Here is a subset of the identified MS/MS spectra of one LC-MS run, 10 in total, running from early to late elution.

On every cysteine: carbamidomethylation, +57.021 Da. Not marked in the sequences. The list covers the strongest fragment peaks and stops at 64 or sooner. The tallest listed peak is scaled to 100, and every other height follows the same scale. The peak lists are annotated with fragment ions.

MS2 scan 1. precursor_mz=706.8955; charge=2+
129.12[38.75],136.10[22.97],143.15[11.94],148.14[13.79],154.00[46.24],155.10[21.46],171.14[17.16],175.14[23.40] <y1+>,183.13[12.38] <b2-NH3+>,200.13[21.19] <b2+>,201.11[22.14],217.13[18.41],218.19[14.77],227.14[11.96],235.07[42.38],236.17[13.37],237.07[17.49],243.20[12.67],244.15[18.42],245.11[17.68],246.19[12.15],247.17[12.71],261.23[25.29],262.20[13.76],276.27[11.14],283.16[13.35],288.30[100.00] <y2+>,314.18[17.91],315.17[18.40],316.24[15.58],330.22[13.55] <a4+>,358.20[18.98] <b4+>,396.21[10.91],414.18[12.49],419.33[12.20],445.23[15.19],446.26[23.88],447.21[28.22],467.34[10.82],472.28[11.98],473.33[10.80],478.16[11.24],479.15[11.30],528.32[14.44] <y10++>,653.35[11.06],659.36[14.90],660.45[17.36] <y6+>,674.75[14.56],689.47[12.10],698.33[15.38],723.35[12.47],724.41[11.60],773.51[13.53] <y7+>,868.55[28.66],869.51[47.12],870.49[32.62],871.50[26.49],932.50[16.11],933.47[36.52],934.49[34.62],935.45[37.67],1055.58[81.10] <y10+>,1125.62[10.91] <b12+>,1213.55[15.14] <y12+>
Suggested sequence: KASAPGQISVADLR (fairly high, 90%)

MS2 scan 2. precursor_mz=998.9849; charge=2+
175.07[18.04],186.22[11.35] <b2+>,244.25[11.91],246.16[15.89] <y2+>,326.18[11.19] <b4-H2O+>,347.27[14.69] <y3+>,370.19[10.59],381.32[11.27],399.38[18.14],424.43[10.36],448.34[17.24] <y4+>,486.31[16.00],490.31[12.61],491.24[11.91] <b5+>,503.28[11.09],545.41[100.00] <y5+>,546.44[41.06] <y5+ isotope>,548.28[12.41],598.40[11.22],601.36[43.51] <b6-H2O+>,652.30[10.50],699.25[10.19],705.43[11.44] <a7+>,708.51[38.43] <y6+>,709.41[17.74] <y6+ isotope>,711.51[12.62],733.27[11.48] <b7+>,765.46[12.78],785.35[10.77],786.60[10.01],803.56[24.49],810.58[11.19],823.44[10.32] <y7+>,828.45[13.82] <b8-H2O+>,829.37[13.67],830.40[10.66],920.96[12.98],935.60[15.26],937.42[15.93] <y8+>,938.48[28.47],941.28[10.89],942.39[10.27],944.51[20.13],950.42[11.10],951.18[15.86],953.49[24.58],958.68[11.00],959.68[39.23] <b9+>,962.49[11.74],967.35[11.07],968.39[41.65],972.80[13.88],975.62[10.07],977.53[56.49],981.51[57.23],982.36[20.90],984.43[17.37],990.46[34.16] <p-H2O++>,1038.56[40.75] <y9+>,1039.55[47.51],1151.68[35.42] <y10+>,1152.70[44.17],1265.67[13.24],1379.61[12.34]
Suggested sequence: ANTGM(ox)QNIITNDYPTTVK (high, 99%)

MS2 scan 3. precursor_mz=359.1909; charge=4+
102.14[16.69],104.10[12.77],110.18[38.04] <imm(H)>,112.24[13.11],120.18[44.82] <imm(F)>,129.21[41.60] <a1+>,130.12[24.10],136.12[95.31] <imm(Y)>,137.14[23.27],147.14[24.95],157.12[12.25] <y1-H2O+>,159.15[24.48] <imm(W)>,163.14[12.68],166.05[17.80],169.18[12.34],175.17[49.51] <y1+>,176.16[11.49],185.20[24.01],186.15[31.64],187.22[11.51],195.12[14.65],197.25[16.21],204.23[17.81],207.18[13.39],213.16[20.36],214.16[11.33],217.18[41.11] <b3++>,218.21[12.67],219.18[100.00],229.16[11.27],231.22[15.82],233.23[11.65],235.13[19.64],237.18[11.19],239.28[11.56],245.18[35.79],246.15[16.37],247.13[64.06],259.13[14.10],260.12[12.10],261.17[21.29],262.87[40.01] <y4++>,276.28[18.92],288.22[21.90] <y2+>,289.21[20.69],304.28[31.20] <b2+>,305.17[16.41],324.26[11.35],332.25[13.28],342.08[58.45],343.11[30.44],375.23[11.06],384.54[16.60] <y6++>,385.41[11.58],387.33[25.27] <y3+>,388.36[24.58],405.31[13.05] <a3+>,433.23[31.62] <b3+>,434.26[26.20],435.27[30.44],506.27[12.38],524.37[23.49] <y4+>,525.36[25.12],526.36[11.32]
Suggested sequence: RFEAYGWHVIR (high, 99%)

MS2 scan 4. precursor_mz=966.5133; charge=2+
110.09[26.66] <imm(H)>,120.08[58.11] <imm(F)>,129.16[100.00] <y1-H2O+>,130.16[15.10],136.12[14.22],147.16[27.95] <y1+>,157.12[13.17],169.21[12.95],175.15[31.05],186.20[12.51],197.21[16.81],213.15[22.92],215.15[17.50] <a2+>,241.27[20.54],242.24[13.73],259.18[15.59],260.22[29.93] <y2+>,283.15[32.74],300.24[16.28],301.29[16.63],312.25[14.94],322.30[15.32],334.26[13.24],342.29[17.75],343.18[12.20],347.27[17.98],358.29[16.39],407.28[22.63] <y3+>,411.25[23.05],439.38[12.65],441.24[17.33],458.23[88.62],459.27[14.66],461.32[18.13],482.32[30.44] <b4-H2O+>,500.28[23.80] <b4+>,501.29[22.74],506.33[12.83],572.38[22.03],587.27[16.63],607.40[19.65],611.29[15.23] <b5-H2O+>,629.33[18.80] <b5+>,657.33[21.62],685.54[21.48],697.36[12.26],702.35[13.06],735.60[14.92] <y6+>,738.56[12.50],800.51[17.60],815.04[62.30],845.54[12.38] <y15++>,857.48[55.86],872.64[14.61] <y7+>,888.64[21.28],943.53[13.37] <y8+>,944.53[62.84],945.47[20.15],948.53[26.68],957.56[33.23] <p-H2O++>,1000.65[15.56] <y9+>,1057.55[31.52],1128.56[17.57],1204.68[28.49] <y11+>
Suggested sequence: ELKEEVGFGAHNLTFLK (high, 99%)

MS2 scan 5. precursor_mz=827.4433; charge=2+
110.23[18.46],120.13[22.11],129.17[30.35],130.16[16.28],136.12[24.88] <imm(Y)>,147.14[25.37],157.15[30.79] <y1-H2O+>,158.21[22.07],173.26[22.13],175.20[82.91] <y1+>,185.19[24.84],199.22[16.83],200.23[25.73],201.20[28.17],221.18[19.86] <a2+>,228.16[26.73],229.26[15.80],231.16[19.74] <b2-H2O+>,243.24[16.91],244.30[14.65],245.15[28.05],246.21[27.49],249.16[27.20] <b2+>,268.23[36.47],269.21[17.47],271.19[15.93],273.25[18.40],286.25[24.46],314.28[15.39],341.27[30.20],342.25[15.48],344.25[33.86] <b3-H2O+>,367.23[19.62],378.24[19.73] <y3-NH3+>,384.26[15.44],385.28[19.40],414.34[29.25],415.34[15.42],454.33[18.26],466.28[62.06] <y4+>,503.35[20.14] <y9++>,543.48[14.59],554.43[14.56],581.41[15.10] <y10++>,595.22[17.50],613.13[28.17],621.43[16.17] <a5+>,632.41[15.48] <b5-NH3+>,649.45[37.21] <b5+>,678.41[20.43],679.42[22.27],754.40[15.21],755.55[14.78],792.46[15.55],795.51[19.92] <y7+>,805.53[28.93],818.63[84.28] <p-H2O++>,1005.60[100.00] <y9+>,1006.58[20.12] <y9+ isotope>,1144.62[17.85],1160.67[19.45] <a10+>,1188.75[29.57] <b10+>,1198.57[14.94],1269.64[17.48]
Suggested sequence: FTIMRPLSIEAGYR (high, 99%)

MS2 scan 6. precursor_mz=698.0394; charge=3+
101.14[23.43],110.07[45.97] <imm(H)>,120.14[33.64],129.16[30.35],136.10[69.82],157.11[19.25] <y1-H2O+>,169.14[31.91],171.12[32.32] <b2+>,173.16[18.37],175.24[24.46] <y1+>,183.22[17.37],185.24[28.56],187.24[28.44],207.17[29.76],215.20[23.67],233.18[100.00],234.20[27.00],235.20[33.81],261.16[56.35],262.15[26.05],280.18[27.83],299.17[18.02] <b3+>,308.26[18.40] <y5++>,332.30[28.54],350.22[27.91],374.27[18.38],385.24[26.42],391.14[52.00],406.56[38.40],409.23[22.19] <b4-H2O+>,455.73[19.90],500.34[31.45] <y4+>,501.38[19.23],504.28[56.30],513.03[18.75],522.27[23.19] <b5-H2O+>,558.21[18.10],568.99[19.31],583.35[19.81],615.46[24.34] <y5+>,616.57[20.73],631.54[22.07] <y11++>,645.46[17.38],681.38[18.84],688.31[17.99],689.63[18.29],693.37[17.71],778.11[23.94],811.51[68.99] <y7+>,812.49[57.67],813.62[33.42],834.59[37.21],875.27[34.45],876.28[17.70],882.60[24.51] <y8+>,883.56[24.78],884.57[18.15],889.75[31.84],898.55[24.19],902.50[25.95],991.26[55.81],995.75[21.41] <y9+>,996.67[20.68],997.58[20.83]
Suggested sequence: LGQQICMHELAPVDLVIR (high, 99%)

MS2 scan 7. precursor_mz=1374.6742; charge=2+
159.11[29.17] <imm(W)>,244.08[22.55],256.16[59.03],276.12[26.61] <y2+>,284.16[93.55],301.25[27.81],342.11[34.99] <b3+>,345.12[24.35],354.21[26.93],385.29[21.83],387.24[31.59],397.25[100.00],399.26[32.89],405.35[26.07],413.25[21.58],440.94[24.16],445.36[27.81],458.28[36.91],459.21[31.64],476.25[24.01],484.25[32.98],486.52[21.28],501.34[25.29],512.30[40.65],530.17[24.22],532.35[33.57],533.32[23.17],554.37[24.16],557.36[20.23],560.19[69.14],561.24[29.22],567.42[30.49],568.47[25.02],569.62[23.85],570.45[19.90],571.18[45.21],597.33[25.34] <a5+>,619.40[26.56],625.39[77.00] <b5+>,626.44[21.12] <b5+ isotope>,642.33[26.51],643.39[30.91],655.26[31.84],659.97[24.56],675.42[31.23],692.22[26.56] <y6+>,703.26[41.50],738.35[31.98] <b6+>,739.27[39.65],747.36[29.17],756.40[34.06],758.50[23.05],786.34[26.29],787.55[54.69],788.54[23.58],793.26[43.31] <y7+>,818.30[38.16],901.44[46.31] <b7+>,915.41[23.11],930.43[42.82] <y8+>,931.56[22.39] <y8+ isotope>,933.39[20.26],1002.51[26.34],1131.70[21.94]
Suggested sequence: ILDPWLYSIDSLSEWHTSSLEEK (fairly high, 90%)

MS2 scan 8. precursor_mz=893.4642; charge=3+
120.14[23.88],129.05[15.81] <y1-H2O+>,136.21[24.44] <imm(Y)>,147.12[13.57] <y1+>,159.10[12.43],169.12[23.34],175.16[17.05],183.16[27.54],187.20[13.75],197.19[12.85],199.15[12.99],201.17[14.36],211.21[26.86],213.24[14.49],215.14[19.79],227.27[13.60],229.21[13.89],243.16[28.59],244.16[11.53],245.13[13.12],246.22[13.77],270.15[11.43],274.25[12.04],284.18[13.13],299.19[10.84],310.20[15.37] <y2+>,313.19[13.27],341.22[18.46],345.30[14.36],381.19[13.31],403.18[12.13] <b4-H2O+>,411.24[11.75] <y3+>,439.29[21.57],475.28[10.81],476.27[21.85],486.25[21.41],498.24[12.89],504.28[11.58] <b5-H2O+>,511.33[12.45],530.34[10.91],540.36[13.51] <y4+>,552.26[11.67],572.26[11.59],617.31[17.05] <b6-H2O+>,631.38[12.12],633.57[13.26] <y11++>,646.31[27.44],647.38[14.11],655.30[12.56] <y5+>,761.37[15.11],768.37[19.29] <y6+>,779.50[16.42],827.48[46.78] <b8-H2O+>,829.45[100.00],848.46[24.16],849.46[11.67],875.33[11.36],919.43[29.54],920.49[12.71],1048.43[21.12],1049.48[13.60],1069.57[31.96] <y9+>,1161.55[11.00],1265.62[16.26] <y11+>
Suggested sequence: GYSLTIPIVEPDGAPVSTILDETYK (fairly high, 90%)

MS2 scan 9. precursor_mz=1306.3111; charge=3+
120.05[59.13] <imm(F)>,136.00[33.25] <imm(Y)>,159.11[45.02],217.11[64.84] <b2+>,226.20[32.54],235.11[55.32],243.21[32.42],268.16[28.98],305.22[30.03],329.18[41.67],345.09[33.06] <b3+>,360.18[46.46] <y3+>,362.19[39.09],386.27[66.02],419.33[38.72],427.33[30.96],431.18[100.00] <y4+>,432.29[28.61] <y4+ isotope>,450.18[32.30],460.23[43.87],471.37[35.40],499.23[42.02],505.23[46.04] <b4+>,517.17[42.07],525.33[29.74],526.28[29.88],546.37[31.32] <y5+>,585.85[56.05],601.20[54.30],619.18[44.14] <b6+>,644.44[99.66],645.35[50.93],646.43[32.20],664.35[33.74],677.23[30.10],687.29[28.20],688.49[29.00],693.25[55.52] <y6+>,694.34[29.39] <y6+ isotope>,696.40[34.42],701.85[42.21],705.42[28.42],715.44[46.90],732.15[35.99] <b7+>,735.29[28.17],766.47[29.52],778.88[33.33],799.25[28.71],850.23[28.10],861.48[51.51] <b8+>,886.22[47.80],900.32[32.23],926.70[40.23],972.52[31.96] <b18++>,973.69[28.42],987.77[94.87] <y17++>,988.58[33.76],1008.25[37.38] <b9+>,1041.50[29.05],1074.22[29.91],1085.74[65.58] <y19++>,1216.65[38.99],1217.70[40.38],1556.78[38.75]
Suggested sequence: SEQCGGLEFVLTDTPIPVPHIAPVENLYFFDANVK (fairly high, 90%)

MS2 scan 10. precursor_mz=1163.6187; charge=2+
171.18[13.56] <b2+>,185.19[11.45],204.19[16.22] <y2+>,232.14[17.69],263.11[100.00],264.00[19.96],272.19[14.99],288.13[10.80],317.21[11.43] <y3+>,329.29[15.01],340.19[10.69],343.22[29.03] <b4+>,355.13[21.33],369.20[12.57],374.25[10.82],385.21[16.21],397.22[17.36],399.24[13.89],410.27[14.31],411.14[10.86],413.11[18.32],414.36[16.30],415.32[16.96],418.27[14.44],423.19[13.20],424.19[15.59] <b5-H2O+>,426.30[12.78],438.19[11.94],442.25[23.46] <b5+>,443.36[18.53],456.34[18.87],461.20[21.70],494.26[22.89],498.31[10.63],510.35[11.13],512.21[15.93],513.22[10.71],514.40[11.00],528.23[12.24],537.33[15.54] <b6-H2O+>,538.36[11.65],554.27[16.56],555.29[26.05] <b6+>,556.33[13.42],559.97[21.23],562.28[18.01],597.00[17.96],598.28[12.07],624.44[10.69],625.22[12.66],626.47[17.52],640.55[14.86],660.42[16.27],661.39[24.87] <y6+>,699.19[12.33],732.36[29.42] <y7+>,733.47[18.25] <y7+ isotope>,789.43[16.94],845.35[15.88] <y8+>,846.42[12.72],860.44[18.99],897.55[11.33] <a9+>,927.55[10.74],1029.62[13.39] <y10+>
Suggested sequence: GIGDVLIAWENEALLATNELGK (high, 99%)

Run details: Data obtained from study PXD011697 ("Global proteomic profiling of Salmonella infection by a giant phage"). The material is from Salmonella phage SPN3US. Cells pelleted, boiled in SDS buffer, separated on 12% SDS-PAGE, each lane cut into six slices, reduced (TCEP), alkylated (iodoacetamide), trypsin digested in gel; HPLC-ESI-MS/MS on Orbitrap Fusion Lumos. Sample details: material: cells; medium: M9CA medium with glucose. For digestion, trypsin was used. The instrument was Orbitrap Fusion Lumos. Fragments were measured at unit resolution, so match them within 0.5 m/z.